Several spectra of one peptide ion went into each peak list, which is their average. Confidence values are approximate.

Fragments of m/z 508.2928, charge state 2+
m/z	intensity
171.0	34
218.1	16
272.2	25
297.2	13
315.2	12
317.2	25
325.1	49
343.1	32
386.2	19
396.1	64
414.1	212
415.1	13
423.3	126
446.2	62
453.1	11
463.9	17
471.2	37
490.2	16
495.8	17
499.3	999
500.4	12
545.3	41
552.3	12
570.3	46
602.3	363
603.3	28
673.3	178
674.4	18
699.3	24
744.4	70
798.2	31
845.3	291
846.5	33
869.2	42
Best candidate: AVTAAGVEVAK, probability 99%
PTMs: none
Formula: C44H78N12O15
Organism: Escherichia coli
Residues whose order the peaks leave open: A1-V2, A10-K11
Assigned peaks:
mz,ion
171.0,b2+
218.1,y2+
272.2,b3+
317.2,y3+
325.1,b4-H2O+
343.1,b4+
396.1,b5-H2O+
414.1,b5+
415.1,b5+ isotope
423.3,y9++
446.2,y4+
471.2,b6+
499.3,prec-H2O++
545.3,y5+
552.3,b7-H2O+
570.3,b7+
602.3,y6+
603.3,y6+ isotope
673.3,y7+
674.4,y7+ isotope
699.3,b8+
744.4,y8+
845.3,y9+

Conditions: Source species: Escherichia coli. Peptide fragmentation: CID. Fragment m/z values are accurate only to about 0.5.